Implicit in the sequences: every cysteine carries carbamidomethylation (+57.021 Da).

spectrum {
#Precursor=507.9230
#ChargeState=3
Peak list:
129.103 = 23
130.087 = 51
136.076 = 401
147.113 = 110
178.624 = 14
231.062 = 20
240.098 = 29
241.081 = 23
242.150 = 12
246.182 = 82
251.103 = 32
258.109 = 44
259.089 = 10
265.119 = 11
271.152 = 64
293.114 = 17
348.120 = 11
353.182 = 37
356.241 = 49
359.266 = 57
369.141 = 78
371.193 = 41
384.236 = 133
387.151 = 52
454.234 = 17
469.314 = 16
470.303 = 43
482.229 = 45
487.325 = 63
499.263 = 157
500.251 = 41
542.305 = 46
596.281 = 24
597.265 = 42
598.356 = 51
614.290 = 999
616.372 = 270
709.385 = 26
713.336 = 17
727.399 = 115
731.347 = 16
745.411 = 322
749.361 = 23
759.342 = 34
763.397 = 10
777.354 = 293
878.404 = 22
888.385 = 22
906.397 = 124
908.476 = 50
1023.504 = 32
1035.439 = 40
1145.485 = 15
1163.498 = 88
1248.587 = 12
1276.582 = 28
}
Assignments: 129.103 y1-H2O, 130.087 y1-NH3, 136.076 immonium Y, 147.113 y1, 231.062 internal DD, 240.098 internal EQ-H2O, 242.150 internal QL, 246.182 y2, 258.109 internal EQ, 265.119 internal YE-CO, 271.152 b2, 293.114 internal YE, 353.182 internal EQL-H2O, 356.241 a3, 359.266 y3, 369.141 internal EEQ-H2O, 371.193 internal EQL, 384.236 b3, 387.151 internal EEQ, 469.314 y4-H2O, 470.303 y4-NH3, 487.325 y4, 499.263 b4, 596.281 b5-H2O, 597.265 b5-NH3, 598.356 y5-H2O, 614.290 b5, 616.372 y5, 727.399 y6-H2O, 745.411 y6, 749.361 a6, 759.342 b6-H2O, 777.354 b6, 878.404 a7, 888.385 b7-H2O, 906.397 b7, 908.476 y7, 1023.504 y8, 1035.439 b8, 1145.485 b9-H2O, 1163.498 b9, 1248.587 a10, 1276.582 b10
Candidate: RNIDDYEEQLVK
Estimated confidence: 99%
Not ruled out: none
Mods: none | Elemental formula: C65H104N18O24 | Monoisotopic mass: 1520.7471 Da | Precursor mass error: +0.1 ppm | Intensity explained: 93% | Cleavages seen: 10 of 11 | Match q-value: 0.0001 | Measured neutral mass: 1520.747 Da | Stretches of unproven order: R1-N2

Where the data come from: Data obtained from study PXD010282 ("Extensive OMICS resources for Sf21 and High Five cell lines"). Organisms in this study: Spodoptera frugiperda and Trichoplusia ni. Recorded for this sample: strain: High Five; material: cells; extract: tryptic peptides, high pH reversed-phase prefractionated; method: MaxQuant Andromeda peak list, HCD FTMS. Protein cleavage by trypsin. Fragment m/z values are singly charged equivalents where a charge could be assigned, and as recorded otherwise.